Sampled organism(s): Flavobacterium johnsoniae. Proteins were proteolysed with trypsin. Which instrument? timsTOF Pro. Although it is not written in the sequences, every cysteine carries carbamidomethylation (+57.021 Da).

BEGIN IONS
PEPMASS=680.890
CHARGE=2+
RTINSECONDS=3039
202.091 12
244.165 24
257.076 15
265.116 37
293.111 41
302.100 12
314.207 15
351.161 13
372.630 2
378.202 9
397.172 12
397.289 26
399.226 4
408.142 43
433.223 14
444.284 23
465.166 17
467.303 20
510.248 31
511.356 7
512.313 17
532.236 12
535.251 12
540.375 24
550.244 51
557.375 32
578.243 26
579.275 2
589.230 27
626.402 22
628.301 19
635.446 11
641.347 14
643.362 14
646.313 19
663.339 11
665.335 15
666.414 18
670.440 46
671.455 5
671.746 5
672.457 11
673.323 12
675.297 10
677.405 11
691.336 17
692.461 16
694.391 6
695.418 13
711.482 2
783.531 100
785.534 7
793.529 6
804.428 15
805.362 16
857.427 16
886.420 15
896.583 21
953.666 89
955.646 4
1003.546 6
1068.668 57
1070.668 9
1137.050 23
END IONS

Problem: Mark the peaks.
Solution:
| m/z | ion |
|---|---|
| 244.165 | y2 |
| 444.284 | y4 |
| 557.375 | y5 |
| 670.440 | y6 |
| 783.531 | y7 |
| 1068.668 | y10 |
| 293.111 | b2 |
| 408.142 | b3 |
| 465.166 | b4 |
| 578.243 | b5 |
| 691.336 | b6 |
| 804.428 | b7 |
| 673.323 | b6-H2O |
| 265.116 | a2 |
| 663.339 | a6 |
| 302.100 | int. EN[Deamidated]G |
| 314.207 | int. LLS |
| 399.226 | int. N[Deamidated]GIL |

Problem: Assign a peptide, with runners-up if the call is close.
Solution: YEN[Deamidated]GILLLSIPK (almost certain, 99%)

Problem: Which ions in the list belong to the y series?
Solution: y2, y4, y5, y6, y7 and y10.